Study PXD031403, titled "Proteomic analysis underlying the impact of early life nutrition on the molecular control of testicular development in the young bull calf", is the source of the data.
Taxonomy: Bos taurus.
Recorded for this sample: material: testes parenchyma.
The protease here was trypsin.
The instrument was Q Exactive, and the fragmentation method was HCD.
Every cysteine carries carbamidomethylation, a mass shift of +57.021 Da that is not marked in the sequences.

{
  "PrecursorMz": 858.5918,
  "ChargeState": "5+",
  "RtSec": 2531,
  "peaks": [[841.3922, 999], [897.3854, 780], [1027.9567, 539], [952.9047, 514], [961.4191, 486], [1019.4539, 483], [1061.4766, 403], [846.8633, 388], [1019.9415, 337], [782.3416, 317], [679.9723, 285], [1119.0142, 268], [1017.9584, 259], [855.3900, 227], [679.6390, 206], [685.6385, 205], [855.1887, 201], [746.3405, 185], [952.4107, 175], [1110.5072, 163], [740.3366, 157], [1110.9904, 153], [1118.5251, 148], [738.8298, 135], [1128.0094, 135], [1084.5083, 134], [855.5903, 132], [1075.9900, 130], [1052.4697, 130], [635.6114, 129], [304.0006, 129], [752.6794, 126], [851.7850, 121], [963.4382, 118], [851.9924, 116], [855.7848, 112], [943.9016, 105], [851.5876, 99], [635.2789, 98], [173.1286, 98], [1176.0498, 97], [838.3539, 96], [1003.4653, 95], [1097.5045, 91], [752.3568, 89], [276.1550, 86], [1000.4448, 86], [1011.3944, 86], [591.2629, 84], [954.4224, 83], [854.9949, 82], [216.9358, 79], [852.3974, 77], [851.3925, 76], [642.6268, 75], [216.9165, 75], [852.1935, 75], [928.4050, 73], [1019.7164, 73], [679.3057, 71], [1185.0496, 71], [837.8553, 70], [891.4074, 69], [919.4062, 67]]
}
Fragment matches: 276.1550 y2 +EK | 591.2629 y5 +EGE | 891.4074 y8 +GKD | 738.8298 y14++ | 782.3416 y15++ +S | 846.8633 y16++ +E | 897.3854 y17++ +T | 961.4191 y18++ +Q | 1017.9584 y19++ +L | 1061.4766 y20++ +S | 1097.5045 b10 | 963.4382 b17++ | 642.6268 b17+++ | 1027.9567 b18++ +E | 685.6385 b18+++ | 1084.5083 b19++ +I | 1128.0094 b20++ +S | 837.8553 y16-H2O++ | 838.3539 y16-NH3++ | 952.4107 y18-H2O++ | 952.9047 y18-NH3++ | 1052.4697 y20-H2O++ | 919.4062 b16-NH3++ | 954.4224 b17-H2O++ | 1019.4539 b18-NH3++ | 1075.9900 b19-NH3++ | 1119.0142 b20-H2O++ | 1176.0498 b21-NH3++ | 854.9949 prec-H2O^5 | 855.1887 prec-NH3^5 | 855.3900 prec-NH3^5 isotope | 855.5903 prec-NH3^5 2nd isotope | 855.7848 prec-NH3^5 3rd isotope
What it could be:
- QSTEKPEEAPQREPSCAEISLQTESGQAAEEGKDEGEEK, probability 90%
Chemical formula: C173H278N50O75S | Calculated monoisotopic mass: 4287.9197 Da | Precursor error: +0.7 ppm | Explained intensity: 61% | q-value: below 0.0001 | Source protein: A-kinase anchoring protein 12 (AKAP12, A0A3Q1MSB2) | Residues whose order the peaks leave open: Q1-P10, Q11-A17, G26-E31, G32-D34, E35-E37, E38-K39